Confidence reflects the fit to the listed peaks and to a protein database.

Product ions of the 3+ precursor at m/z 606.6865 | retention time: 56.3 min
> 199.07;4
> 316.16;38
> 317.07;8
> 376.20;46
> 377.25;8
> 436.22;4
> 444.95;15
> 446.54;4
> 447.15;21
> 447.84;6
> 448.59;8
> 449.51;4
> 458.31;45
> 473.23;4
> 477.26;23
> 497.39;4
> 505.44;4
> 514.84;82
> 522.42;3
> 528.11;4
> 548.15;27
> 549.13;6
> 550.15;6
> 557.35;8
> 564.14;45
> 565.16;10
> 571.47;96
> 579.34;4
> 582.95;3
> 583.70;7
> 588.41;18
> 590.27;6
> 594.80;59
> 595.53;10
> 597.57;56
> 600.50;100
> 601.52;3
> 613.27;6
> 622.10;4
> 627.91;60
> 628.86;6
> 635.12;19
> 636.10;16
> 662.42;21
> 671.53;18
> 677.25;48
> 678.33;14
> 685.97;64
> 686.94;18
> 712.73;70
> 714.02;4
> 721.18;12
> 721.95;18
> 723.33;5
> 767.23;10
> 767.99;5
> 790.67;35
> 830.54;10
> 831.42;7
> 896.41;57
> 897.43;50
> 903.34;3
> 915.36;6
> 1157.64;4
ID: [+229.1629]-QDGFTHILLSTK[+229.1629] (confidence 99%)
Modifications: a TMT 6/10/11-plex tag on the N-terminus and a TMT 6/10/11-plex tag on K12
Elemental formula: C77[13C]8H138N18[15N]2O23
Mass error: -4.2 ppm
Bond coverage: 6 of 11
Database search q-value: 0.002
From protein: Chromodomain Y-like protein (CDYL, Q9Y232)
Location: 349-360
Species: Homo sapiens
Measured neutral mass: 1817.038 Da
Order not fixed by the main ion series: Q1-D2, G3-H6
Peak annotations:
> 199.07;4 ?
> 316.16;38 ?
> 317.07;8 ?
> 376.20;46 y(1)
> 377.25;8 y(1) M+1
> 436.22;4 ?
> 444.95;15 ?
> 446.54;4 ?
> 447.15;21 ?
> 447.84;6 ?
> 448.59;8 ?
> 449.51;4 ?
> 458.31;45 b(6)^2
> 473.23;4 b(2)
> 477.26;23 y(2)
> 497.39;4 ?
> 505.44;4 ?
> 514.84;82 b(7)^2
> 522.42;3 ?
> 528.11;4 ?
> 548.15;27 ?
> 549.13;6 ?
> 550.15;6 ?
> 557.35;8 ?
> 564.14;45 y(3)
> 565.16;10 y(3) M+1
> 571.47;96 y(8)^2 or b(8)^2
> 579.34;4 ?
> 582.95;3 ?
> 583.70;7 ?
> 588.41;18 ?
> 590.27;6 ?
> 594.80;59 ?
> 595.53;10 ?
> 597.57;56 ?
> 600.50;100 ?
> 601.52;3 ?
> 613.27;6 ?
> 622.10;4 ?
> 627.91;60 b(9)^2
> 628.86;6 ?
> 635.12;19 ?
> 636.10;16 ?
> 662.42;21 b(10)-H2O^2
> 671.53;18 b(10)^2
> 677.25;48 y(4) or b(4)
> 678.33;14 ?
> 685.97;64 ?
> 686.94;18 ?
> 712.73;70 ?
> 714.02;4 ?
> 721.18;12 ?
> 721.95;18 b(11)^2 or y(11)-H2O^2
> 723.33;5 ?
> 767.23;10 ?
> 767.99;5 ?
> 790.67;35 y(5)
> 830.54;10 ?
> 831.42;7 ?
> 896.41;57 ?
> 897.43;50 ?
> 903.34;3 y(6)
> 915.36;6 b(6)
> 1157.64;4 ?

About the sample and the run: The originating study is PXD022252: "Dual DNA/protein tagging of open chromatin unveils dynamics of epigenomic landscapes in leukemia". Organism: Homo sapiens. Recorded for this sample: material: nuclear lysate; extract: streptavidin enrichment of biotin-tagged chromatin proteins. Protease: trypsin. How were the spectra acquired? On LTQ Orbitrap, using CID. The fragment scans are low resolution (about ±0.5 m/z).